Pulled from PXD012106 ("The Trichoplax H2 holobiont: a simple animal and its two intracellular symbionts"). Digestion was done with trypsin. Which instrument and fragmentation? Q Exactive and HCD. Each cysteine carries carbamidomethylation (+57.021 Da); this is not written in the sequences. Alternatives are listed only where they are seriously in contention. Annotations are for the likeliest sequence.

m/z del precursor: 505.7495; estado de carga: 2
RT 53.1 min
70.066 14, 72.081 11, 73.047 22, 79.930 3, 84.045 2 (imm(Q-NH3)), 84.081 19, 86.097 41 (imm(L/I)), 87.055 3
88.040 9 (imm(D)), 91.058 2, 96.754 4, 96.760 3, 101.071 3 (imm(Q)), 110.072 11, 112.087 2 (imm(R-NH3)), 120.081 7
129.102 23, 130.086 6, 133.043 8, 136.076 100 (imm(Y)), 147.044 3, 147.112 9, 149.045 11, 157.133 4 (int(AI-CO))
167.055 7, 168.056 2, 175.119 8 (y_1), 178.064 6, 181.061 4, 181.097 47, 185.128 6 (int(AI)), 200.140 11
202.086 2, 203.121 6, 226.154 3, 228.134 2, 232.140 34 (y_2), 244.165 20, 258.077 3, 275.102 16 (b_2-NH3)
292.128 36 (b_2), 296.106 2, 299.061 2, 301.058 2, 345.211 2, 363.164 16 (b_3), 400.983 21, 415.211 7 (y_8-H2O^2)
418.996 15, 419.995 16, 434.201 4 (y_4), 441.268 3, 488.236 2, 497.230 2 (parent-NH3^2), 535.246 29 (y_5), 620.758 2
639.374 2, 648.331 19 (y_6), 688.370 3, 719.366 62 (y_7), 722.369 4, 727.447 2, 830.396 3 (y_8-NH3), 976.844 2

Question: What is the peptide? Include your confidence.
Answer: YQAITSDGR
P(correct): 0.99

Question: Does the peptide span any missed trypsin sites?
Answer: Missed cleavages: none.

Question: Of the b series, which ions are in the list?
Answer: b2 and b3.